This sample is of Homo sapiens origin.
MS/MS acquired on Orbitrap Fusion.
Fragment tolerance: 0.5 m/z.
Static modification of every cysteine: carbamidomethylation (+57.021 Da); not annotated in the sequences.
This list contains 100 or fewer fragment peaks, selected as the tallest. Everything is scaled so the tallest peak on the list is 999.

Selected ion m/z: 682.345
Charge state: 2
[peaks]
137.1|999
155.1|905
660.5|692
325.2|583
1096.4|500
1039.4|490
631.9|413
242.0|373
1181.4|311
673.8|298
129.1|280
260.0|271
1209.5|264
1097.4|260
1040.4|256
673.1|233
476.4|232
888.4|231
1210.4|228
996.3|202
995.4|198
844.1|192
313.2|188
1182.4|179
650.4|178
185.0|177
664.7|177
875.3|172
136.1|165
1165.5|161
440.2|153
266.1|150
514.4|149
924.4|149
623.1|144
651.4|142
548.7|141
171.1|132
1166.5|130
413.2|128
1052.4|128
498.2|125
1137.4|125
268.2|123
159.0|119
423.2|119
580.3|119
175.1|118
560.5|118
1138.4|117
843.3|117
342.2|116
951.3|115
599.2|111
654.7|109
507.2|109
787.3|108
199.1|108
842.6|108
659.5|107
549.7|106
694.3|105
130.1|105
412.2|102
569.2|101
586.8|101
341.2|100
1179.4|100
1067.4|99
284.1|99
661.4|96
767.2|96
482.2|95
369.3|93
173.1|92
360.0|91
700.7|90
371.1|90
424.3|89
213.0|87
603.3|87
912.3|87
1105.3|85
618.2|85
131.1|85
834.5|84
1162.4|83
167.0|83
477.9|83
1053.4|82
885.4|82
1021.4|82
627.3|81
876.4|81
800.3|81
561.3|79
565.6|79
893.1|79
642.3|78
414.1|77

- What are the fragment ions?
  - y1, 155.1
- y2, 268.2
- y3, 325.2
- y4, 440.2
- y5, 569.2
- y8, 951.3
- y8++, 476.4
- y10, 1165.5
- y11++, 631.9
- b2, 199.1
- b4, 413.2
- b6, 694.3
- b8, 924.4
- b9, 1039.4
- b10, 1096.4
- b11, 1209.5
- y1-H2O, 137.1
- y4-NH3, 423.2
- b9-H2O, 1021.4
- a2, 171.1
- b9 13C, 1040.4
- b10 13C, 1097.4
- y10 13C, 1166.5
- b11 13C, 1210.4

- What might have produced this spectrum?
  TPVDR[Label:13C(6)15N(4)]DTEDGLK[Label:13C(6)15N(2)]
Match confidence: 99%

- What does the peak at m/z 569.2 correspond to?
  m/z 569.2 corresponds to y5, i.e. the last 5 residues (EDGLK), charge 1+.

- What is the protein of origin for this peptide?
  Kelch-like protein 11 (KLHL11, Q9NVR0), residues 510 to 521.